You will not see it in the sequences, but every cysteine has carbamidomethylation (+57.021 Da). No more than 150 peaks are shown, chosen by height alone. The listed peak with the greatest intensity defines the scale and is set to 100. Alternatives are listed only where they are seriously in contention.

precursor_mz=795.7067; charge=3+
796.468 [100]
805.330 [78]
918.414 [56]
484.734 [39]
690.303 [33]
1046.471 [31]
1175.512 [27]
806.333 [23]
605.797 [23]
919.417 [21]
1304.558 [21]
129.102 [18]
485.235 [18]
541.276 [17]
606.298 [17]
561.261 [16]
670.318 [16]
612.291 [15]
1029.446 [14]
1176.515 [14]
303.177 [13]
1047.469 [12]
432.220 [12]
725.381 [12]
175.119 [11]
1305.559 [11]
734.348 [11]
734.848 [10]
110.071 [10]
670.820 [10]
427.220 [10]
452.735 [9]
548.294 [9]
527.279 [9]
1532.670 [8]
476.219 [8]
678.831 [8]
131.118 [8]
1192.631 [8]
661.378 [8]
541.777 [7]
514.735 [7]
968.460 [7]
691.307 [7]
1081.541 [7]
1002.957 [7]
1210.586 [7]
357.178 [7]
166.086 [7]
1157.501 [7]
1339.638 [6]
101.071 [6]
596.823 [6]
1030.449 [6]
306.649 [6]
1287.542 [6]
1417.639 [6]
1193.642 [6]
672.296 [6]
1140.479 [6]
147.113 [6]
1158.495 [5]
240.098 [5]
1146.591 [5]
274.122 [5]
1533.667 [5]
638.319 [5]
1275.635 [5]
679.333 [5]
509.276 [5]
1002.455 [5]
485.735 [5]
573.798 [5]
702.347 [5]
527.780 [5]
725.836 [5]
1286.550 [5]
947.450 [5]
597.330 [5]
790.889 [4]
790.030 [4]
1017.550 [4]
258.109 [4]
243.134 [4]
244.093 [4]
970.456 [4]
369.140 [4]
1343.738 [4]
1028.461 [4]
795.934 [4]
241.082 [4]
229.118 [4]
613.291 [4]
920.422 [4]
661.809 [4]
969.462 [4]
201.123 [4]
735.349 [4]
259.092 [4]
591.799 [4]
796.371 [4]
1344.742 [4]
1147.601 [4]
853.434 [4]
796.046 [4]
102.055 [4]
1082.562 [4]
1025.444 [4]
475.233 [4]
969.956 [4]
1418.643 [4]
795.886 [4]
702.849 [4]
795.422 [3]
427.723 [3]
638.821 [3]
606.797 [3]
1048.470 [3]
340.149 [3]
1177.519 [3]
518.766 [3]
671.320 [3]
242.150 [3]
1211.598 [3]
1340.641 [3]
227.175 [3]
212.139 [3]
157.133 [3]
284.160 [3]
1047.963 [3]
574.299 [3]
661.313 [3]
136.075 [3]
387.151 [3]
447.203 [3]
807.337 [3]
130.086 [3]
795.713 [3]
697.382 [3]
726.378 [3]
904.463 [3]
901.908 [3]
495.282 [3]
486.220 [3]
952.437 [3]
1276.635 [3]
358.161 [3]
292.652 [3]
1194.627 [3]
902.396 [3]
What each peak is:
805.330	y7
918.414	y8
484.734	b8++
690.303	y6
1046.471	y9
1175.512	y10
806.333	y7 13C
605.797	b10++
919.417	y8 13C
1304.558	y11
485.235	b8++ 13C
541.276	b9++
606.298	b10++ 13C
561.261	y5
670.318	b11++
612.291	b5
1029.446	y9-NH3
1176.515	y10 13C
303.177	y3
1047.469	y9 13C
432.220	y4
725.381	b6
175.119	y1
1305.559	y11 13C
734.348	b12++
734.848	b12++ 13C
110.071	imm. H
670.820	b11++ 13C
427.220	b7++
548.294	b5-CH4SO
1532.670	y13
476.219	b8-NH3++
661.378	b6-CH4SO
541.777	b9++ 13C
514.735	y9-H2O++
968.460	b8
691.307	y6 13C
1081.541	b9
1210.586	b10
357.178	int IQD
1157.501	y10-H2O
1339.638	b11
101.071	imm. Q
1030.449	y9-NH3 13C
306.649	b5++
1287.542	y11-NH3
1417.639	y12
672.296	y6-H2O
1158.495	y10-H2O 13C
240.098	int EQ-H2O
1146.591	b10-CH4SO
1533.667	y13 13C
1275.635	b11-CH4SO
485.735	b8++ 13C2
725.836	b12-NH3++
1286.550	y11-H2O
790.889	b13++
790.030	prec-NH3+++
1017.550	b9-CH4SO
258.109	int EQ
243.134	int LE
244.093	int QD
369.140	int EEQ-H2O
1028.461	y9-H2O
241.082	int EE-H2O
229.118	int DL
613.291	b5 13C
920.422	y8 13C2
661.809	b11-NH3++
969.462	b8 13C
201.123	int DL-CO
735.349	b12++ 13C2
259.092	int EE
1147.601	b10-CH4SO 13C
853.434	b7
102.055	imm. E
475.233	b4
1418.643	y12 13C
427.723	b7++ 13C
606.797	b10++ 13C2
1048.470	y9 13C2
340.149	int DLE-H2O
1177.519	y10 13C2
671.320	b11++ 13C2
242.150	int IQ
1211.598	b10 13C
1340.641	b11 13C
212.139	b2-CH4SO
661.313	b11-H2O++
387.151	int EEQ
807.337	y7 13C2
697.382	a6
726.378	b6 13C
904.463	b8-CH4SO
486.220	int QDLE
1276.635	b11-CH4SO 13C
358.161	int DLE
Leading candidate: KM(+15.99)QAHIQDLEEQLDEEEGAR
How sure: near certain, 99%
Elemental formula: C97H157N29O39S
Calculated mass: 2384.0914 Da
Precursor mass error: +2.9 ppm
Matched intensity: 73%
Bond coverage: 15 of 19
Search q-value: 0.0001
Protein match: Myosin-10 (MYH10, P35580)
Protein positions: 947-966
Order not fixed by the main ion series: K1-A4, G18-A19

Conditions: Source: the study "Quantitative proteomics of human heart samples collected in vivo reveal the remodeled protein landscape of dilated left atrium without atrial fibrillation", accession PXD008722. The biological source of the sample is Homo sapiens. Sample conditions: material: right atrium biopsy; clinical group: mitral valve regurgitation; fraction: 10. The sample was digested using trypsin. The spectra come from Q Exactive, and fragmentation was by HCD.